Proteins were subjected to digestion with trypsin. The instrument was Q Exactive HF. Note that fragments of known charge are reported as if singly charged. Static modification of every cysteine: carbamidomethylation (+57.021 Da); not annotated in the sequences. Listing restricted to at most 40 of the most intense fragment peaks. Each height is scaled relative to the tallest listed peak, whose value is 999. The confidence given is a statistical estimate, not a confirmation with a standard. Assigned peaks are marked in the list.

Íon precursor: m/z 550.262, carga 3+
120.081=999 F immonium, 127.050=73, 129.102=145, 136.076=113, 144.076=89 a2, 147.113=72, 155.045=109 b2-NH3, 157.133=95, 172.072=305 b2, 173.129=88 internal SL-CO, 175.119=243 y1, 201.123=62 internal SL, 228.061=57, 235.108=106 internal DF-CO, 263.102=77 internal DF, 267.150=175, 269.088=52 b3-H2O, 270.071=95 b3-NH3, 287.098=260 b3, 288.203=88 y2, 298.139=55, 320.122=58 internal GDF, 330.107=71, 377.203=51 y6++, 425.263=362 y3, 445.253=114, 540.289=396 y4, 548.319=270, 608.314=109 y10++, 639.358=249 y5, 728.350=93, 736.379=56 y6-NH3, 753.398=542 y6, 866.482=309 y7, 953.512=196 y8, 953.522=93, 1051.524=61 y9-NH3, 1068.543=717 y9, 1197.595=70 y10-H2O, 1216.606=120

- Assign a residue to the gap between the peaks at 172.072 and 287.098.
  A gap of 115.026 fits aspartate (D), residue mass 115.027.

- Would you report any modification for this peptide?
  Yes, the peptide bears deamidation on N6.

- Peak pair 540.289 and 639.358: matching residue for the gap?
  gap=99.069; residue=valine (V); residue mass=99.068

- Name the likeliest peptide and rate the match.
  NGDFFN(+0.98)SLNVDHIR
Probability correct: 0.99

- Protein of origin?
  galacturonan 1,4-alpha-galacturonidase (BJF96_g3585, A0AA44WL13), residues 230 to 243 (other genes whose proteins hold it: 1).

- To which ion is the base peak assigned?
  m/z 120.081 is due to F immonium, that is, the immonium ion of phenylalanine.

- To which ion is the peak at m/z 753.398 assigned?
  m/z 753.398 is assigned as y6, that is, the last 6 residues (NVDHIR), charge 1+.

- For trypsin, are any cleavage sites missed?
  Count: 0.